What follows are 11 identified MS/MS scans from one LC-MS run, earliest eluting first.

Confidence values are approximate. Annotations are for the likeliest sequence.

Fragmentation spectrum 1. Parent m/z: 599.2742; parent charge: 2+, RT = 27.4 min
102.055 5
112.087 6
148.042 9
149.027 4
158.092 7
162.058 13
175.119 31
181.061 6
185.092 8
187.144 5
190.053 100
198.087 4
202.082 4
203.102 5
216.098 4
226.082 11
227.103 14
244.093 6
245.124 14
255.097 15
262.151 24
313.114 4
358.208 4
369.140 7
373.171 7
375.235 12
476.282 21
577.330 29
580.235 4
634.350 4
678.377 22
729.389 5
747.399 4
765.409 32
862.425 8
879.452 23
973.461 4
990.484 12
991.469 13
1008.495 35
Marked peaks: 190.053 is b1 | 1008.495 is y9 | 765.409 is y7 | 175.119 is y1 | 577.330 is y5 | 262.151 is y2 | 879.452 is y8 | 678.377 is y6 | 476.282 is y4 | 255.097 is b2-CH4SO | 245.124 is y2-NH3 | 991.469 is y9-NH3 | 162.058 is a1 | 990.484 is y9-H2O | 375.235 is y3 | 226.082 is int(EN-H2O) | 185.092 is int(TT-H2O) | 862.425 is y8-NH3 | 158.092 is y1-NH3 | 369.140 is b3-CH4SO | 244.093 is int(EN) | 112.087 is immonium R-NH3 | 102.055 is immonium E | 203.102 is int(TT) | 216.098 is int(EN-CO) | 358.208 is y3-NH3 | 202.082 is int(NS) | 747.399 is y7-H2O
Suggested sequence: (+42.01)-M(+15.99)ENSTTTISR (confidence 0.99)
Formula: C46H80N14O21S | Monoisotopic mass: 1196.5343 Da | Observed mass: 1196.534 Da | Residues the ladder does not order: none

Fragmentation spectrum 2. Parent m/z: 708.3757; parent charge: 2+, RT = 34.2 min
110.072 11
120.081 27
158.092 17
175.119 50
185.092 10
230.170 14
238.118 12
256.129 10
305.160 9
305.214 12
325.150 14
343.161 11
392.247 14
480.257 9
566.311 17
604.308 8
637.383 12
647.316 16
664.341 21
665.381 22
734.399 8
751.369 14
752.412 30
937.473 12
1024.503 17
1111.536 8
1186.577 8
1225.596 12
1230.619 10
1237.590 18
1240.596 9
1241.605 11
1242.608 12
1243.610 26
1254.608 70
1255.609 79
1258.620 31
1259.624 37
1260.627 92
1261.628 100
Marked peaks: 175.119 is y1 | 752.412 is b5 | 120.081 is immonium F | 665.381 is b4 | 664.341 is y6 | 566.311 is b3 | 1024.503 is y10 | 158.092 is y1-NH3 | 647.316 is y6-NH3 | 751.369 is y7 | 392.247 is b1 | 305.214 is whole tag | 937.473 is y9 | 637.383 is a4 | 238.118 is int(PSA-H2O) | 343.161 is int(SPSA) | 256.129 is int(PSA) | 480.257 is y4 | 305.160 is y2-NH3 | 734.399 is b5-H2O
Suggested sequence: (+304.21)-SSSVSPSASFR (confidence 0.99)
Formula: C54[13C]7H99N15[15N]2O21 | Monoisotopic mass: 1414.7377 Da | Observed mass: 1414.737 Da | Residues the ladder does not order: P6-S7, A8-F10

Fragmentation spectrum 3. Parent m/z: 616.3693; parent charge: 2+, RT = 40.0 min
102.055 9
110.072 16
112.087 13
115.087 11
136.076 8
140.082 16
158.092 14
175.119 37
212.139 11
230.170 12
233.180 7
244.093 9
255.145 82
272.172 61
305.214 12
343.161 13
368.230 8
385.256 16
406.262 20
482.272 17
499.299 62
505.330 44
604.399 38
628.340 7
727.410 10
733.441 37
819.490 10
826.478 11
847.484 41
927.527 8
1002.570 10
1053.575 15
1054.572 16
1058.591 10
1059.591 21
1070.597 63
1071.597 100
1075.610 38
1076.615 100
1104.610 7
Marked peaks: 255.145 is y2-NH3 | 499.299 is y4 | 272.172 is y2 | 505.330 is b2 | 847.484 is b5 | 604.399 is b3 | 733.441 is b4 | 175.119 is y1 | 406.262 is b1 | 482.272 is y4-NH3 | 385.256 is y3 | 158.092 is y1-NH3 | 112.087 is immonium R-NH3 | 343.161 is int(VEN) | 305.214 is whole tag | 826.478 is y7 | 727.410 is y6 | 819.490 is a5 | 244.093 is int(EN) | 102.055 is immonium E | 368.230 is y3-NH3 | 628.340 is y5
Suggested sequence: (+304.21)-TVVENLPR (confidence 0.99)
Formula: C48[13C]7H95N13[15N]2O16 | Monoisotopic mass: 1230.7257 Da | Observed mass: 1230.724 Da | Residues the ladder does not order: none

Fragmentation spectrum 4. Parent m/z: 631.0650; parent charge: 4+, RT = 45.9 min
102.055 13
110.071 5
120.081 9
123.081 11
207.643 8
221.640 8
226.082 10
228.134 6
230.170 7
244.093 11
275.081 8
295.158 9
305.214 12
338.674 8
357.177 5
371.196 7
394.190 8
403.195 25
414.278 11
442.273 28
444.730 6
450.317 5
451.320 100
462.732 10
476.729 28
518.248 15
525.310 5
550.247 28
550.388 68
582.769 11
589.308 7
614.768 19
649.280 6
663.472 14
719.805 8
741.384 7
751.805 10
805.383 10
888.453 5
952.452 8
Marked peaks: 451.320 is y1 | 550.388 is y2 | 442.273 is b1 | 476.729 is b5++ | 550.247 is b6++ | 403.195 is b4++ | 614.768 is b7++ | 663.472 is y3 | 102.055 is immonium E | 305.214 is whole tag | 414.278 is a1 | 244.093 is int(NE) | 226.082 is int(NE-H2O) | 805.383 is b4 | 751.805 is b9++ | 120.081 is immonium F | 295.158 is b2++ | 952.452 is b5 | 394.190 is b4-H2O++ | 221.640 is b1++ | 338.674 is b3++ | 275.081 is int(C(+57.02)N) | 589.308 is b2 | 741.384 is b4-CH4SO | 228.134 is int(NL) | 110.071 is immonium H | 888.453 is b5-CH4SO | 525.310 is b2-CH4SO | 357.177 is int(LNE)
Suggested sequence: (+304.21)-HM(+15.99)SEFM(+15.99)EC(+57.02)NLNELVK(+304.21) (confidence 0.99)
Formula: C95[13C]14H175N23[15N]4O34S3 | Monoisotopic mass: 2520.2308 Da | Observed mass: 2520.231 Da | Residues the ladder does not order: C8-N9, L10-E12

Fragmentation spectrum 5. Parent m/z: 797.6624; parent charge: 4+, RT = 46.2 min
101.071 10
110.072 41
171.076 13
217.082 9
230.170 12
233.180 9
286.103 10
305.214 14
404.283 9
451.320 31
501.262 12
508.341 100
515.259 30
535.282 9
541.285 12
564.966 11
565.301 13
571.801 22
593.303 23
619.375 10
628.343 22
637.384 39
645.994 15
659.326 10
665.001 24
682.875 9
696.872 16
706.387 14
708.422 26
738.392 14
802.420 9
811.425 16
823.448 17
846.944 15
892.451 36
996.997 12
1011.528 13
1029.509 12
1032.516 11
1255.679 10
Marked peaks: 508.341 is y2 | 110.072 is immonium H | 637.384 is y3 | 892.451 is b6 | 451.320 is y1 | 515.259 is b7++ | 708.422 is y4 | 665.001 is b16+++ | 593.303 is b3 | 571.801 is b8++ | 628.343 is b9++ | 823.448 is y5 | 811.425 is b12++ | 696.872 is b10++ | 645.994 is b15+++ | 846.944 is b13++ | 305.214 is whole tag | 706.387 is b4 | 738.392 is b11-H2O++ | 565.301 is b13+++ isotope | 1011.528 is y7 | 541.285 is b12+++ | 996.997 is b16++ | 1029.509 is b7 | 1032.516 is b17++ | 564.966 is b13+++ | 619.375 is y3-H2O | 1255.679 is b9 | 101.071 is immonium Q | 217.082 is int(TD) | 802.420 is b12-H2O++
Suggested sequence: (+304.21)-GC(+57.02)ALADHLLHTQAQDGAISTDAEGK(+304.21) (confidence 0.99)
Formula: C122[13C]14H221N35[15N]4O46S | Monoisotopic mass: 3186.6225 Da | Observed mass: 3186.620 Da | Residues the ladder does not order: G1-A3, A5-D6, T11-Q12, Q14-D15, S19-T20

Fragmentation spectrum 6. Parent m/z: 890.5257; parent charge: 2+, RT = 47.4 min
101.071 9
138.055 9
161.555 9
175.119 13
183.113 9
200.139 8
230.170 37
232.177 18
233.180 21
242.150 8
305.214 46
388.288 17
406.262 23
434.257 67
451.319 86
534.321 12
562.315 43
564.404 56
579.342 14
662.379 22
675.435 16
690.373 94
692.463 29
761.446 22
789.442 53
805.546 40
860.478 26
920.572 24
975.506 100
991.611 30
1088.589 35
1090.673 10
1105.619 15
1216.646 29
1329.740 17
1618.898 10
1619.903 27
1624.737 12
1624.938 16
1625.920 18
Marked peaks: 975.506 is b6 | 690.373 is b3 | 451.319 is y1 | 434.257 is b1 | 564.404 is y2 | 789.442 is b4 | 305.214 is whole tag | 562.315 is b2 | 805.546 is y4 | 1088.589 is b7 | 991.611 is y6 | 1216.646 is b8 | 692.463 is y3 | 860.478 is b5 | 920.572 is y5 | 406.262 is a1 | 662.379 is a3 | 761.446 is a4 | 1329.740 is b9 | 675.435 is y3-NH3 | 534.321 is a2 | 1090.673 is y7 | 101.071 is immonium Q | 242.150 is int(LQ)
Suggested sequence: (+304.21)-EQQVADLQLK(+304.21) (confidence 0.99)
Formula: C66[13C]14H136N16[15N]4O24 | Monoisotopic mass: 1779.0387 Da | Observed mass: 1779.037 Da | Residues the ladder does not order: none

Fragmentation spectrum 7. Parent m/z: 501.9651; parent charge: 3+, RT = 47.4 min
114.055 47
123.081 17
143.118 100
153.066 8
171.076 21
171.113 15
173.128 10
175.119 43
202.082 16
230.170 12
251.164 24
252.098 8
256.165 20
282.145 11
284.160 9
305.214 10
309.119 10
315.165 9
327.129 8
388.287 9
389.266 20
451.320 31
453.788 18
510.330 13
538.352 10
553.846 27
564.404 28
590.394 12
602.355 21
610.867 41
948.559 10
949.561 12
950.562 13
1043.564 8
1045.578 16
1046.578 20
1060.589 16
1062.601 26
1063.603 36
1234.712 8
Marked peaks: 114.055 is b1 | 175.119 is y1 | 610.867 is y8++ | 553.846 is y7++ | 171.076 is b2 | 602.355 is y8-NH3++ | 256.165 is a3 | 389.266 is y4++ | 453.788 is y5++ | 510.330 is y6++ | 590.394 is y2-NH3 | 305.214 is whole tag | 284.160 is b3 | 315.165 is int(LNS) | 153.066 is b2-H2O
Suggested sequence: (+42.01)-AGLNSLEAVK(+304.21)R (confidence 0.99)
Formula: C59[13C]7H115N17[15N]2O20 | Monoisotopic mass: 1502.8741 Da | Observed mass: 1502.873 Da | Residues the ladder does not order: A8-K10

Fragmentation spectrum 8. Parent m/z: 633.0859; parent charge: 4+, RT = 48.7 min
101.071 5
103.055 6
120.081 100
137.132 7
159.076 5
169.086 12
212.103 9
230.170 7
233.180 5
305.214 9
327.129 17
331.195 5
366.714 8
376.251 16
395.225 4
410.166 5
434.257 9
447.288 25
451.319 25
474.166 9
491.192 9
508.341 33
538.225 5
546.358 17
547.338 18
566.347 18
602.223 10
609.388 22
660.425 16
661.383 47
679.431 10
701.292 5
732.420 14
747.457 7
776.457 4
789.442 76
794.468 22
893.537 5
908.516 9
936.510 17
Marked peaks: 120.081 is immonium F | 789.442 is b6 | 661.383 is b4 | 508.341 is y2 | 447.288 is b2 | 451.319 is y1 | 609.388 is y3 | 794.468 is y5 | 327.129 is int(PND) | 936.510 is b7 | 546.358 is b3 | 376.251 is b1 | 732.420 is b5 | 602.223 is int(PNDM(+15.99)Q) | 212.103 is int(PN) | 474.166 is int(PNDM(+15.99)) | 908.516 is a7 | 305.214 is whole tag | 893.537 is y6 | 159.076 is int(TG) | 101.071 is immonium Q | 701.292 is int(PNDM(+15.99)QV) | 776.457 is y5-H2O
Suggested sequence: (+304.21)-AAVDAGFVPNDM(+15.99)QVGQTGK(+304.21) (confidence 0.99)
Formula: C97[13C]14H179N25[15N]4O35S | Monoisotopic mass: 2528.3190 Da | Observed mass: 2528.314 Da | Residues the ladder does not order: V8-Q13, G15-Q16

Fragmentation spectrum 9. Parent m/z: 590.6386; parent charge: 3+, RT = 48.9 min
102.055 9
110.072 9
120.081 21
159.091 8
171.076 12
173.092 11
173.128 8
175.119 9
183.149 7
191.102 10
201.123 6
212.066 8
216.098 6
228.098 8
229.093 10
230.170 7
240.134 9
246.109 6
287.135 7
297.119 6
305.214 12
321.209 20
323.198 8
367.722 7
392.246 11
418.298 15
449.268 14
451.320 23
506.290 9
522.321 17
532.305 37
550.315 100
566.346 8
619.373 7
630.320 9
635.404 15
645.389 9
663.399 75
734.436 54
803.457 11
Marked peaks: 120.081 is immonium F | 418.298 is b1 | 305.214 is whole tag | 175.119 is y1 | 102.055 is immonium E | 630.320 is y5
Suggested sequence: (+304.21)-IM(+15.99)GEFEITEQPR (confidence 0.90)
Formula: C71[13C]7H125N17[15N]2O25S | Monoisotopic mass: 1768.8990 Da | Observed mass: 1768.894 Da | Residues the ladder does not order: M2-I7, T8-P11

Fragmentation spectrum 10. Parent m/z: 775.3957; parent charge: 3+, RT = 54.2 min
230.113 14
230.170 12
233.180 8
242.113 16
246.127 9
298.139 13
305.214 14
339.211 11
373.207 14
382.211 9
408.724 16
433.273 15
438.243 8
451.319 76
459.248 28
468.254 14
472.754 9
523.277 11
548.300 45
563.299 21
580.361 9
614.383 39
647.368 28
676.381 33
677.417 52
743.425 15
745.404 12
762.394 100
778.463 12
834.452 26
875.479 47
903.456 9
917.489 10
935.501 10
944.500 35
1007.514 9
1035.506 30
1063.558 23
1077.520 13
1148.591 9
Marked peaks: 762.394 is b4 | 451.319 is y1 | 875.479 is b5 | 548.300 is b2 | 614.383 is y2 | 1035.506 is b6 | 647.368 is b3 | 743.425 is y3 | 433.273 is b1 | 305.214 is whole tag | 1077.520 is y6 | 1007.514 is a6 | 903.456 is y4 | 1148.591 is b7
Suggested sequence: (+304.21)-QDVDLC(+57.02)LVSSC(+57.02)EYK(+304.21) (confidence 0.99)
Formula: C87[13C]14H164N20[15N]4O33S2 | Monoisotopic mass: 2323.1685 Da | Observed mass: 2323.165 Da | Residues the ladder does not order: none

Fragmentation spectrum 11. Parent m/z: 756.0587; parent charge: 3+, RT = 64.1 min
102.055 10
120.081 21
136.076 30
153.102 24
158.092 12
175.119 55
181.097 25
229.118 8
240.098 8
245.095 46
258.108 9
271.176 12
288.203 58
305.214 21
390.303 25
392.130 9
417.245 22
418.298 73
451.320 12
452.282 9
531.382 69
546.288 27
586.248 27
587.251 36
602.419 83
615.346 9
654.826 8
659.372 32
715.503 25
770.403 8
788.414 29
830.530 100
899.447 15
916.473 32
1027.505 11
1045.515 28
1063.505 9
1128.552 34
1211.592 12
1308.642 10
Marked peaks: 830.530 is b5 | 602.419 is b3 | 418.298 is b1 | 531.382 is b2 | 288.203 is y2 | 175.119 is y1 | 245.095 is int(PM(+15.99)) | 1128.552 is y9-CH4SO | 659.372 is y5 | 916.473 is y7 | 788.414 is y6 | 1045.515 is y8 | 546.288 is y4 | 390.303 is a1 | 715.503 is b4 | 417.245 is y3 | 305.214 is whole tag | 899.447 is y7-NH3 | 271.176 is y2-NH3 | 158.092 is y1-NH3 | 1027.505 is y8-H2O | 102.055 is immonium E | 392.130 is int(PM(+15.99)M(+15.99)) | 258.108 is int(EQ) | 240.098 is int(EQ-H2O) | 229.118 is int(LD) | 770.403 is y6-H2O
Suggested sequence: (+304.21)-LLALDPM(+15.99)M(+15.99)EQEIEEIR (confidence 0.99)
Formula: C91[13C]7H165N21[15N]2O33S2 | Monoisotopic mass: 2265.1557 Da | Observed mass: 2265.154 Da | Residues the ladder does not order: P6-M8

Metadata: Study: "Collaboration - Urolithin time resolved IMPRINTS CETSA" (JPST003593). Species: Homo sapiens. Sample details: strain: HEK293; material: cells; fraction: 8. Proteins were digested with trypsin. How were the spectra acquired? On Q Exactive, using HCD.